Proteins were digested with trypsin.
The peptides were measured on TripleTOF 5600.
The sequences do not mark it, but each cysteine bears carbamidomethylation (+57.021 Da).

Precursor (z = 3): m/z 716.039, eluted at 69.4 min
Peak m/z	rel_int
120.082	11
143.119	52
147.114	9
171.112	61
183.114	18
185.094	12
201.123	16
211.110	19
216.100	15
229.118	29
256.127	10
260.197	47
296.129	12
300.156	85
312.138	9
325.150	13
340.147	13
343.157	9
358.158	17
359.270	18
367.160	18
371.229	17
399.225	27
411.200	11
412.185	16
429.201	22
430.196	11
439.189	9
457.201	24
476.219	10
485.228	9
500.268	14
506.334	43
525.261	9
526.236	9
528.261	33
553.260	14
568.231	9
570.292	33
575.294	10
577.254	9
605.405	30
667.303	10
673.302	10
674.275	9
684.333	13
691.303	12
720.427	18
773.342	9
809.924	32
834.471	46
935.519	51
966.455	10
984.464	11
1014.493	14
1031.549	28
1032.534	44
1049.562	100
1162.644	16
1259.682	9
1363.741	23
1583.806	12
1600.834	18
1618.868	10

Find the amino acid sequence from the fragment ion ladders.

The neutral mass is 2145.095 Da for the 3+ precursor at m/z 716.039.

y series, read from the C-terminus, beginning at water plus a proton (19.018):
y1 147.114: +128.096 = K
y2 260.197: +113.083 = L/I
y3 359.270: +99.073 = V
y4 506.334: +147.064 = F
y5 605.405: +99.071 = V
y6 720.427: +115.022 = D
y7 834.471: +114.044 = N
y8 935.519: +101.048 = T
y9 1049.562: +114.043 = N
y10 1162.644: +113.082 = L/I
Last y ion to whole peptide (MH+): 983.46 = residues not identified by this step

b fragments, read from the N-terminus, starting with one proton (1.007):
b2 171.112: +170.105 = tentatively A + V, or G + L/I, order unknown
b3 300.156: +129.044 = E
b4 399.225: +99.069 = V
b5 528.261: +129.036 = E
b ion 984.464: +456.203 = residues not identified by this step

Partial sequence: <gap 170.105>EVE<gap 456.203>LNTNDVFVLK. I and L are not distinguished.

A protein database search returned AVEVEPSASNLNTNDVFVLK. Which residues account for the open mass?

170.105 = AV (calculated 170.106)
456.203 = PSASN (calculated 456.197)
Calculated mass 2145.095 Da; observed 2145.095 Da.

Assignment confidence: 99%
Peak labels:
imm. F: 120.082
a2: 143.119
y1: 147.114
b2: 171.112
int. PS: 185.094
int. VE-CO: 201.123
int. VE-H2O: 211.110
int. VE: 229.118
int. PSA: 256.127
y2: 260.197
b3: 300.156
y3: 359.270
a4: 371.229
b4: 399.225
int. TNDV: 430.196
int. PSASN: 457.201
a5: 500.268
y4: 506.334
b5: 528.261
int. PSASNL: 570.292
y5: 605.405
y6: 720.427
y15++: 809.924
y7: 834.471
y8: 935.519
b10-H2O: 966.455
b10: 984.464
y9-H2O: 1031.549
y9-NH3: 1032.534
y9: 1049.562
y10: 1162.644
y11-NH3: 1259.682
y12: 1363.741
y15-H2O: 1600.834
y15: 1618.868